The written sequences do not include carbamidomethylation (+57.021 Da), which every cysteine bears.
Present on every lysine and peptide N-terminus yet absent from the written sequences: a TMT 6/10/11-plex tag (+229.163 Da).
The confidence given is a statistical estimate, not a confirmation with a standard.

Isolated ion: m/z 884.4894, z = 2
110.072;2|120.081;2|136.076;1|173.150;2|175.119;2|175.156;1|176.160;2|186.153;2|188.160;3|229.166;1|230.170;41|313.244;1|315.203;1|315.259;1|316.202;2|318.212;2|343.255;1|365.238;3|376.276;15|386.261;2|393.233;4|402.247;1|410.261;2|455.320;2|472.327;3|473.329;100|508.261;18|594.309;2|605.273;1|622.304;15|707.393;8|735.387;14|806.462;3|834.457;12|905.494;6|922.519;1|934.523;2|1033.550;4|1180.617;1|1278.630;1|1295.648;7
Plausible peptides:
* YDNLVAQFDPK, probability 99%
Calculated mass: 1766.9609 Da; Cleavages seen: 10 of 10; Protein match: Histidine--tRNA ligase, mitochondrial (Hars2, Q99KK9); Residues: 363-373; Organism: Mus musculus; Observed mass: 1766.964 Da
Peak annotations: 376.276: y1+ +K, 473.329: y2+ +P, 934.523: y6+, 393.233: b1+ +Y, 508.261: b2+ +D, 622.304: b3+ +N, 735.387: b4+ +L, 834.457: b5+ +V, 905.494: b6+ +A, 1033.550: b7+ +Q, 1180.617: b8+ +F, 1295.648: b9+ +D, 455.320: y2-H2O+, 605.273: b3-NH3+, 1278.630: b9-NH3+, 365.238: a1+, 594.309: a3+, 707.393: a4+, 806.462: a5+, 120.081: imm(F), 136.076: imm(Y), 230.170: intact tag

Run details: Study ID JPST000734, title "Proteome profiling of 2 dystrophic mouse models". The analysed material came from Mus musculus. Experimental condition: strain: C57BL/6 background; material: tibialis anterior muscle; health: mixed: healthy and Duchenne muscular dystrophy models; time: 16 weeks of age; multiplexed genotypes: wild type, mdx, mdx52 (3 mice each); fraction: IEF fraction 29. Proteins were cut into peptides with trypsin. Instrument: Q Exactive, HCD.